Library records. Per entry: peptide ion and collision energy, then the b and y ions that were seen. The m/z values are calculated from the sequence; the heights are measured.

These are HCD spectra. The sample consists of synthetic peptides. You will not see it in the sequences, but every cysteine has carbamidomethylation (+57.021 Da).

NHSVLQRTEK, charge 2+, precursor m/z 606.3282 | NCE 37
147.113	18	y1
252.109	100	b2
339.141	16	b3
377.203	3	y3
438.210	2	b4
549.307	14	y9(2+)
551.294	2	b5
661.363	14	y5
774.447	37	y6
873.515	41	y7
960.547	99	y8

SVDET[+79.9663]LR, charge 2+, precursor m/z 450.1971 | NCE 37
175.119	100	y1
187.108	38	b2
288.203	58	y2
302.135	5	b3
713.287	18	y5

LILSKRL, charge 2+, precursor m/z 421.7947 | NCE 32
227.175	16	b2
252.169	2	y4(2+)
288.203	2	y2
308.711	11	y5(2+)
365.253	12	y6(2+)
416.298	4	y3
503.330	48	y4
616.414	100	y5
729.498	13	y6

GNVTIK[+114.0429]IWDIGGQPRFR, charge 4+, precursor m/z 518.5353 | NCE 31
172.072	35	b2
175.119	5	y1
271.140	11	b3
310.847	1	y8(3+)
322.187	2	y2
352.204	1	y5(2+)
372.188	6	b4
380.714	3	y6(2+)
409.225	40	y7(2+)
411.216	2	y10(3+)
465.767	73	y8(2+)
485.272	4	b5
523.281	100	y9(2+)
529.623	19	y12(3+)
567.318	12	y13(3+)
575.341	2	y4
601.000	8	y14(3+)
616.320	98	y10(2+)
634.023	5	y15(3+)
672.862	54	y11(2+)
727.410	7	b6
793.931	42	y12(2+)
817.443	2	y7
840.494	6	b7
850.473	6	y13(2+)
900.997	2	y14(2+)
930.527	3	y8

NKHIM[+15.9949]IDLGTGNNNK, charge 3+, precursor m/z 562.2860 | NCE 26
147.113	3	y1
243.145	4	b2
261.156	3	y2
320.665	14	b5(2+)
324.159	9	y6(2+)
352.670	4	y7(2+)
375.199	3	y3
377.207	14	b6(2+)
380.204	4	b3
409.212	6	y8(2+)
434.721	88	b7(2+)
489.242	7	y4
491.263	39	b8(2+)
493.288	10	b4
519.774	12	b9(2+)
523.267	3	y10(2+)
546.263	35	y5
570.298	9	b10(2+)
596.785	1	y11(2+)
598.808	1	b11(2+)
640.324	9	b5
647.311	30	y6
704.332	100	y7
712.851	6	b13(2+)
721.856	7	y13(2+)
753.408	4	b6
817.416	28	y8
868.435	20	b7
932.443	16	y9
981.519	4	b8
1038.540	3	b9
1045.527	6	y10

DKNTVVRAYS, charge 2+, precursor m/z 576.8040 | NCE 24
244.129	55	b2
358.172	18	b3
442.751	9	b8(2+)
459.220	9	b4
496.251	18	y4
519.291	55	y9(2+)
524.283	100	b9(2+)
558.288	18	b5
595.320	55	y5
694.388	36	y6
795.436	45	y7
909.479	100	y8

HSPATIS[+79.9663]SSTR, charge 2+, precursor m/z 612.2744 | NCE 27
175.119	3	y1
225.098	100	b2
276.167	15	y2
393.188	2	b4
500.229	5	y9(2+)
543.745	6	y10(2+)
607.320	2	b6
617.229	5	y5
730.313	2	y6
831.361	3	y7
999.451	66	y9
1086.483	8	y10

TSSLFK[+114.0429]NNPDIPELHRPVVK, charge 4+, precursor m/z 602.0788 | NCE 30
147.113	8	y1
173.128	13	y3(2+)
189.087	24	b2
246.181	3	y2
276.119	4	b3
368.235	2	y6(2+)
389.203	3	b4
424.777	6	y7(2+)
442.302	4	y4
467.273	42	y12(3+)
489.298	3	y8(2+)
536.271	2	b5
537.825	75	y9(2+)
552.278	1	b9(2+)
594.367	44	y10(2+)
598.404	6	y5
624.015	8	y15(3+)
651.880	16	y11(2+)
673.037	16	y16(3+)
700.406	100	y12(2+)
710.732	6	y17(3+)
735.462	9	y6
739.743	9	y18(3+)
757.428	11	y13(2+)
778.409	4	b6
779.381	2	b13(2+)
814.449	19	y14(2+)
848.547	5	y7
892.452	4	b7
935.518	7	y15(2+)
977.589	3	y8
1006.495	3	b8
1009.053	7	y16(2+)
1074.642	28	y9

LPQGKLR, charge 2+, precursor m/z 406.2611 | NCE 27
175.119	2	y1
211.144	3	b2
301.193	3	y5(2+)
349.719	100	y6(2+)
473.319	14	y4
601.378	16	y5
698.431	8	y6